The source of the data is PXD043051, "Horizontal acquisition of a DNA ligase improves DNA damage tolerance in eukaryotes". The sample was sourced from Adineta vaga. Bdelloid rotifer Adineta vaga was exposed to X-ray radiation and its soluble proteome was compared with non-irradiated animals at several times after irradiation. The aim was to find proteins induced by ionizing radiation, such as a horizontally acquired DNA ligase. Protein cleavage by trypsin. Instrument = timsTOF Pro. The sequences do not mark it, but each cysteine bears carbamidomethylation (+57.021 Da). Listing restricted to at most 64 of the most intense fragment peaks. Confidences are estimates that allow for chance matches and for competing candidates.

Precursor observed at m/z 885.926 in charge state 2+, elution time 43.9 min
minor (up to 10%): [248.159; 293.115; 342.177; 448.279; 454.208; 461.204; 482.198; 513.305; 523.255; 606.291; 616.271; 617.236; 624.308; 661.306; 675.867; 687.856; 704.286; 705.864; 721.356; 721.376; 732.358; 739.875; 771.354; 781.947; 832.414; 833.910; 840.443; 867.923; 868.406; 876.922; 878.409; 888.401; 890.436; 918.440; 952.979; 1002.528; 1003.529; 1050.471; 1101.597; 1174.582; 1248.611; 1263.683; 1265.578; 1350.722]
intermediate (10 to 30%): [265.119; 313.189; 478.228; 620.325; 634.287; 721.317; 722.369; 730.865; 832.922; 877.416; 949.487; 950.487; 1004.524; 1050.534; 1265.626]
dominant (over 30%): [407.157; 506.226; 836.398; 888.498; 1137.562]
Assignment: YENVQSTLDTGDSLTK
Posterior probability: 0.99
Modifications: none | Calculated mass: 1769.8319 Da | Matched intensity: 55% | Bond coverage: 11 of 15 | Neutral mass: 1769.837 Da | Residues whose order the peaks leave open: Y1-E2, G11-D12, S13-L14, T15-K16
Fragment matches: [(248.159, "y2"), (265.119, "a2"), (293.115, "b2"), (342.177, "internal NVQ"), (407.157, "b3"), (448.279, "y4"), (478.228, "a4"), (506.226, "b4"), (606.291, "a5"), (616.271, "b5-H2O"), (620.325, "y6"), (624.308, "y12-H2O^2"), (634.287, "b5"), (704.286, "b6-NH3"), (721.317, "b6"), (721.376, "y7"), (730.865, "y14-H2O^2"), (739.875, "y14^2"), (836.398, "y8"), (876.922, "p-H2O^2"), (877.416, "p-NH3^2"), (949.487, "y9"), (1050.471, "b9"), (1050.534, "y10"), (1137.562, "y11"), (1248.611, "y12-NH3"), (1265.626, "y12")]